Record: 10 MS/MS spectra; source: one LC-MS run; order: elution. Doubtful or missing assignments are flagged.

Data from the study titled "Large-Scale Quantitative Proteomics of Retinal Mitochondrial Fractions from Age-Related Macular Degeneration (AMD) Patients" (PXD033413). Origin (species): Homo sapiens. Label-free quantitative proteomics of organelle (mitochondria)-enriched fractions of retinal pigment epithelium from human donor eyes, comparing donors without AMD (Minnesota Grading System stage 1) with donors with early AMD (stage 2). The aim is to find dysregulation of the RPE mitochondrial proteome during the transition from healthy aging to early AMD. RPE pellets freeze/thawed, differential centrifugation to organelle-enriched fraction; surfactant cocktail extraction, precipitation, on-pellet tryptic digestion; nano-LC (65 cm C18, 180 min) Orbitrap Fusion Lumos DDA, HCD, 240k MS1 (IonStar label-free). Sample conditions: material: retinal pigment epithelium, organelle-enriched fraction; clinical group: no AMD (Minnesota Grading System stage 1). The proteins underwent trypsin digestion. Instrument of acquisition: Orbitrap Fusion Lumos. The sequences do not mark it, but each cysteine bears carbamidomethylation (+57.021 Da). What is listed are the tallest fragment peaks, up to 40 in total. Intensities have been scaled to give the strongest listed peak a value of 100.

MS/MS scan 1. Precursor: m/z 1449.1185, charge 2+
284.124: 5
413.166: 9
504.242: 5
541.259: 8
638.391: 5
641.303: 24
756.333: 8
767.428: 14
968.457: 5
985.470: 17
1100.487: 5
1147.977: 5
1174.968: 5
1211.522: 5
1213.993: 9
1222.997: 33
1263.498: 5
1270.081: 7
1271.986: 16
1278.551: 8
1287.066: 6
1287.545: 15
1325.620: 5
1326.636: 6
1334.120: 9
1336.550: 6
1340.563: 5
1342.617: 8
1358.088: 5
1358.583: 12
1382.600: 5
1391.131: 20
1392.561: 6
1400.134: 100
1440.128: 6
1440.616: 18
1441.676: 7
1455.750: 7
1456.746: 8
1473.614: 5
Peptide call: LLKPGEEPS(+79.97)EYTDEEDTKDHNKQD
Confidence: high, 90%
Not ruled out: LLKPGEEPSEYT(+79.97)DEEDTKDHNKQD, very low, 10%
Modified residues: phosphorylation on S9
Error: -2.2 ppm
Marked peaks (first sequence): 504.242 y4, 641.303 y5, 756.333 y6, 985.470 y8, 1100.487 y9, 1358.583 y11, 1473.614 y12, 1271.986 y21^2, 1392.561 y23^2, 638.391 b6, 767.428 b7, 1382.600 b23^2, 968.457 y8-NH3, 1211.522 y10-H2O, 1340.563 y11-H2O, 1222.997 y21-H3PO4^2, 1263.498 y21-NH3^2, 1287.066 y22-H3PO4^2, 1326.636 b12-H3PO4, 1441.676 b13-H3PO4, 1400.134 prec-H3PO4^2, 1440.128 prec-H2O^2, 1440.616 prec-NH3^2, 284.124 int PGE, 413.166 int PGEE

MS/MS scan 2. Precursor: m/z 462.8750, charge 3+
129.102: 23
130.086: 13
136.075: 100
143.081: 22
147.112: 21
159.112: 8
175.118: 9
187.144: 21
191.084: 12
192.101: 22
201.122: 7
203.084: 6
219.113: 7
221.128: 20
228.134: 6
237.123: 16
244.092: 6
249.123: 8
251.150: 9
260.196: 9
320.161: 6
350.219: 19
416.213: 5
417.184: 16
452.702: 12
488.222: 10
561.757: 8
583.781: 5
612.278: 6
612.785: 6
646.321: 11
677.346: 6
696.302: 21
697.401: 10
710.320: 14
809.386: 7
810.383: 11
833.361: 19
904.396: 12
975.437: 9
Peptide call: YTFAAHMD(-18.01)GTYK
Confidence: moderate, 65%
Not ruled out: YTFAAHMDGT(-18.01)YK, very low, 20%
Marked peaks (first sequence): 147.112 y1, 696.302 y6, 833.361 y7, 417.184 y7^2, 904.396 y8, 452.702 y8^2, 975.437 y9, 488.222 y9^2, 561.757 y10^2, 612.278 y11^2, 129.102 y1-H2O, 130.086 y1-NH3, 237.123 a2, 143.081 int AA, 219.113 int FA, 221.128 int TF-CO, 249.123 int TF, 320.161 int TFA, 136.075 imm. Y, 612.785 y11^2 13C

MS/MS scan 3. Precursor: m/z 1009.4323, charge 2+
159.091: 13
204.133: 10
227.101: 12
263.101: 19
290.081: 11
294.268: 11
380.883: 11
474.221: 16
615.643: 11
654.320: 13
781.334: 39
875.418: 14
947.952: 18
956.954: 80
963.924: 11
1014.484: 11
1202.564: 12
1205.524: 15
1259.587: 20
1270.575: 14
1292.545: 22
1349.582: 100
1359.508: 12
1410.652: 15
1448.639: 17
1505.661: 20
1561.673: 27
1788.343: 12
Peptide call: unidentified

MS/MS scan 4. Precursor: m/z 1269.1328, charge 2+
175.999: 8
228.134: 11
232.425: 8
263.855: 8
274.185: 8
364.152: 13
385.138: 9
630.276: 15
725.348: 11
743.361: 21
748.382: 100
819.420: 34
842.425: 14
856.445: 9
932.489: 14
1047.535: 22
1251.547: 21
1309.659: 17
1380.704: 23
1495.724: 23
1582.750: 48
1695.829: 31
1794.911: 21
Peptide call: VQETGDIVISN(+0.98)AYVDLAPTSGTSAK
Confidence: very high, 98%
Not ruled out: none close
Modified residues: deamidation on N11
Error: -1.3 ppm
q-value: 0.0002
Marked peaks: 748.382 y8, 819.420 y9, 932.489 y10, 1047.535 y11, 1309.659 y13, 1380.704 y14, 1495.724 y15, 1582.750 y16, 1695.829 y17, 1794.911 y18, 228.134 b2, 630.276 b6, 743.361 b7, 842.425 b8, 725.348 b7-H2O

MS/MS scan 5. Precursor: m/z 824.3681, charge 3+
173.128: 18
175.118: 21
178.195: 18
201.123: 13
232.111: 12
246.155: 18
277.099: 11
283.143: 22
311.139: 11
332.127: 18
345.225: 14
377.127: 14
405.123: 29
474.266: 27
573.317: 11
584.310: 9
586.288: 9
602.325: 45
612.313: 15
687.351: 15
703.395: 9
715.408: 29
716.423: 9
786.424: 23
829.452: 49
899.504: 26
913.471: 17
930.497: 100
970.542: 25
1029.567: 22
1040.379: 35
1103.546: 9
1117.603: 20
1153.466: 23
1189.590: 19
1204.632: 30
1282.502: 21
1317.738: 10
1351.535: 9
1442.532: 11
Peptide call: CN(-17.03)FYDNKDLECVTNLQEVAR
Confidence: low, 60%
Not ruled out: CNFYDN(-17.03)KDLECVTNLQEVAR, very low, 10%
Marked peaks (first sequence): 175.118 y1, 246.155 y2, 345.225 y3, 474.266 y4, 602.325 y5, 715.408 y6, 829.452 y7, 930.497 y8, 1029.567 y9, 1189.590 y10, 405.123 b3, 1040.379 b8, 1153.466 b9, 1282.502 b10, 1442.532 b11, 584.310 y5-H2O, 913.471 y8-NH3, 377.127 a3, 173.128 int VT-CO, 201.123 int VT, 283.143 int FY-CO, 311.139 int FY

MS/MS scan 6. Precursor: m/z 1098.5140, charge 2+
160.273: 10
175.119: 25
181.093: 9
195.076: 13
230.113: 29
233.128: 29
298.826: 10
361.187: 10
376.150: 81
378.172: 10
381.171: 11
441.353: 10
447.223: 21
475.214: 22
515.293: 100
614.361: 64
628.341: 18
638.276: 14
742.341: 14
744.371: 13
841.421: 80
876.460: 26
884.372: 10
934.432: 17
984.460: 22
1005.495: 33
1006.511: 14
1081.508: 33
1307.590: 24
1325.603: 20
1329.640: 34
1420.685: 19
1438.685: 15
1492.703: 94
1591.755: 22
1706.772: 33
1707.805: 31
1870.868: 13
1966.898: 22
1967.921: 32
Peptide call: TQPYDVYD(-18.01)QVEFDVPVGSR
Confidence: high, 85%
Not ruled out: none close
Modified residues: dehydration on D8
Error: -1.7 ppm
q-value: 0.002
Marked peaks: 175.119 y1, 515.293 y5, 614.361 y6, 876.460 y8, 1005.495 y9, 1329.640 y12, 1492.703 y13, 1966.898 y17, 230.113 b2, 376.150 int PYD, 475.214 int PYDV

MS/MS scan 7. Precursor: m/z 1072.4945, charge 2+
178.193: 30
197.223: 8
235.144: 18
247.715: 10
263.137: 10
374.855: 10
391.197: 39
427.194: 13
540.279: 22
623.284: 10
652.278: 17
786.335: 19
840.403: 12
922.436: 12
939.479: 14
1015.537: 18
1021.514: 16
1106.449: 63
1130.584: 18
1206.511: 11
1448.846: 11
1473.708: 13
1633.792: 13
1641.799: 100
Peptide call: PSQNINWVVPEGGGGPAYNGM
Confidence: high, 90%
Not ruled out: none close
Modified residues: none
Error: -2.3 ppm
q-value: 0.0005
Marked peaks: 652.278 y6, 427.194 b4, 540.279 b5, 840.403 b7, 939.479 b8, 922.436 b8-NH3, 1021.514 b9-NH3

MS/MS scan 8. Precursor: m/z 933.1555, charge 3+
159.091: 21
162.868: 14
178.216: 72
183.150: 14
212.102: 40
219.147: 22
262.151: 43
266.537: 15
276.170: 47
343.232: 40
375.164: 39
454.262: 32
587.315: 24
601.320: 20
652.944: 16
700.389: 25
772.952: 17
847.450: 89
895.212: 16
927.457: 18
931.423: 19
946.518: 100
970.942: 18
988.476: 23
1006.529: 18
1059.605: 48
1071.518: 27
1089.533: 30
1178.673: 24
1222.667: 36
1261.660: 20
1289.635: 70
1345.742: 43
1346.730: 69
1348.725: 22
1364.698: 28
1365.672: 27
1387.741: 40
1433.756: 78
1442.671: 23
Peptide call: FKPSYVHSFGLTPNYIVFVET(+27.99)PVK
Confidence: low, 40%
Not ruled out: none close
Marked peaks: 343.232 y3, 601.320 y5, 700.389 y6, 847.450 y7, 946.518 y8, 1059.605 y9, 1222.667 y10, 1433.756 y12, 1261.660 y22^2, 276.170 b2, 1364.698 b12, 454.262 y4-H2O, 212.102 int PN, 375.164 int PNY, 587.315 int PNYIV

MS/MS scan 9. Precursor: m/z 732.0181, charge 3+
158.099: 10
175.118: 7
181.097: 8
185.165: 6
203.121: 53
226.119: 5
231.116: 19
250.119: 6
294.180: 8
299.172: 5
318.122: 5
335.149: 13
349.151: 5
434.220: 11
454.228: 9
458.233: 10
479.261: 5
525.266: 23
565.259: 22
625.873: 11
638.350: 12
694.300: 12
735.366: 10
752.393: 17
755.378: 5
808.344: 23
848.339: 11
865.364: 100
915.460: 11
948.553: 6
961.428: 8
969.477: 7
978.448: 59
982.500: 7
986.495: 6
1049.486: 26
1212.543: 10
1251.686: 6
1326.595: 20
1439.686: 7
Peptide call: MVPT(+27.99)INAINYALGNEMVCR
Confidence: moderate, 80%
Not ruled out: none close
Marked peaks: 175.118 y1, 335.149 y2, 434.220 y3, 565.259 y4, 694.300 y5, 808.344 y6, 865.364 y7, 978.448 y8, 1049.486 y9, 1212.543 y10, 1326.595 y11, 1439.686 y12, 231.116 b2, 755.378 b7, 982.500 b9, 318.122 y2-NH3, 848.339 y7-NH3, 961.428 y8-NH3, 203.121 a2, 299.172 int INA, 349.151 int NYA, 454.228 int PT(+27.99)IN, 525.266 int PT(+27.99)INA, 638.350 int PT(+27.99)INAI

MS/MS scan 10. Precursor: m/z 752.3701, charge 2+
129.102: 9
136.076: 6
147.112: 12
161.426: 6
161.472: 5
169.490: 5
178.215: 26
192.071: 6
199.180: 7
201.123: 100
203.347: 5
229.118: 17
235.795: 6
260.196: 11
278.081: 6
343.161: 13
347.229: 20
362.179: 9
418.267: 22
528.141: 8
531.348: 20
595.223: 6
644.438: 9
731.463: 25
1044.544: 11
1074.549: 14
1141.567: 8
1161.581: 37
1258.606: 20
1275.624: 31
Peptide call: DLNSD(-18.01)MDSILASLK
Confidence: low, 45%
Not ruled out: DLNSDMD(-18.01)SILASLK, low, 45%
Marked peaks (first sequence): 147.112 y1, 260.196 y2, 347.229 y3, 418.267 y4, 531.348 y5, 644.438 y6, 731.463 y7, 1074.549 y10, 1161.581 y11, 1275.624 y12, 229.118 b2, 343.161 b3, 129.102 y1-H2O, 1258.606 y12-NH3, 201.123 a2